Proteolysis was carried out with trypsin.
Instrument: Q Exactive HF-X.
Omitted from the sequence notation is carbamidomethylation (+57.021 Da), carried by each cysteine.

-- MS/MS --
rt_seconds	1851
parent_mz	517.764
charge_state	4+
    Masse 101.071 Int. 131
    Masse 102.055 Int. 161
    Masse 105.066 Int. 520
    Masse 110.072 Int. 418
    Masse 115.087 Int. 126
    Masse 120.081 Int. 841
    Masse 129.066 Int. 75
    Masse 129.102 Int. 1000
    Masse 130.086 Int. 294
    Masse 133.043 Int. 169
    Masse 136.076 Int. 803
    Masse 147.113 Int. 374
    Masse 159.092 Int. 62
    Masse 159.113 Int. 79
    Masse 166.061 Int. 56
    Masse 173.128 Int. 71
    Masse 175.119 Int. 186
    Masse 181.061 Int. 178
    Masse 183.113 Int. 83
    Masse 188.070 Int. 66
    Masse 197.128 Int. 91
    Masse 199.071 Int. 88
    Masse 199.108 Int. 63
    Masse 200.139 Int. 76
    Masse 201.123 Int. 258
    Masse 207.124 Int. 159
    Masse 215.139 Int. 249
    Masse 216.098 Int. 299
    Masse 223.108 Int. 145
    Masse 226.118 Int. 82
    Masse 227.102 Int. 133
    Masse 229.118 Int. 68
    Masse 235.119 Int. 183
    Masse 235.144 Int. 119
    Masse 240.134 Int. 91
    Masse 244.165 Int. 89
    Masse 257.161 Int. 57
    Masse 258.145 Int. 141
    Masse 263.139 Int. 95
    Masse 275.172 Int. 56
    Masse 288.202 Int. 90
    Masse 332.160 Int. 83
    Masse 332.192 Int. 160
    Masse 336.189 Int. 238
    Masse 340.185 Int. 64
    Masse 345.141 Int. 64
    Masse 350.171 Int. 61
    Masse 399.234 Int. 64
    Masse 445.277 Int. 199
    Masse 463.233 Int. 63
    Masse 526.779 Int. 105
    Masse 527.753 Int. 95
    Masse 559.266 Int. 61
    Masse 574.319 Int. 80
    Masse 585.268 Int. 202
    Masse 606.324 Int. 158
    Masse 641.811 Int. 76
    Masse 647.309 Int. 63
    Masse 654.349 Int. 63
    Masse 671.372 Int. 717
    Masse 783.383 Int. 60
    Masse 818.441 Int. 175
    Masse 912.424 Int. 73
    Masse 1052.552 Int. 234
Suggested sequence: SQELCGNKVPHFPEIGQK (99%)
Formula: C90H142N26O28S
Explained intensity: 54%
Bond coverage: 10 of 17
Peaks accounted for:
imm. Q 101.07
imm. E 102.06
imm. H 110.07
imm. F 120.08
y1-H2O 129.10
y1-NH3 130.09
imm. C(cam) 133.04
y1 147.11
b2-NH3 199.07
b2 216.10
y2-H2O 257.16
y2-NH3 258.15
y2 275.17
y3 332.19
y6 2+ 336.19
internal PEI 340.19
b3 345.14
internal GNKV 399.23
y4 445.28
y9 2+ 526.78
y5 574.32
y6-NH3 654.35
y6 671.37
y7 818.44
y9 1052.55